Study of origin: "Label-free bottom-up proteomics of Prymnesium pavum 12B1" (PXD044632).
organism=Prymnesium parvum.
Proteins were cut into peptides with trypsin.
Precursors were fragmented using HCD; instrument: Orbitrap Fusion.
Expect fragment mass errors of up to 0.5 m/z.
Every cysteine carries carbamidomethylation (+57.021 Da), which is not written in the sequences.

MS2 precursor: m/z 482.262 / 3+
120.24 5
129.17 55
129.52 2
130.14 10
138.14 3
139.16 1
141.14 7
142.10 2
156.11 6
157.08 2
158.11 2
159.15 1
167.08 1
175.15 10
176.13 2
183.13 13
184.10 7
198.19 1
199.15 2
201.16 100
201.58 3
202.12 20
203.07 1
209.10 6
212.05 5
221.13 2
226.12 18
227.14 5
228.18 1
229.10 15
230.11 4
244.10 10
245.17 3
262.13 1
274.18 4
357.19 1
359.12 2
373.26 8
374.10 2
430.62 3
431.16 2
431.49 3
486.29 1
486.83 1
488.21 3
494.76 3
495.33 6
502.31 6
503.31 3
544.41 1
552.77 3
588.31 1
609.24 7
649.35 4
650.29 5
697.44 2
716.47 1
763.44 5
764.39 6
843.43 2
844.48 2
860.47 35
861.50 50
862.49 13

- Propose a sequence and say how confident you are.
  {"DLLDKPNFEVVR": "99%"}

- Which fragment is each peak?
  175.15 [y1] | 201.16 [a2] | 229.10 [b2] | 274.18 [y2] | 373.26 [y3] | 374.10 [y3 13C] | 494.76 [y8^2+] | 502.31 [y4] | 649.35 [y5] | 763.44 [y6] | 843.43 [y7-17] | 844.48 [y7-17 13C] | 860.47 [y7]

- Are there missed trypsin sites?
  Count: 0.

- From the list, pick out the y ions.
  y1, y2, y3, y4, y5, y6, y7 and y8.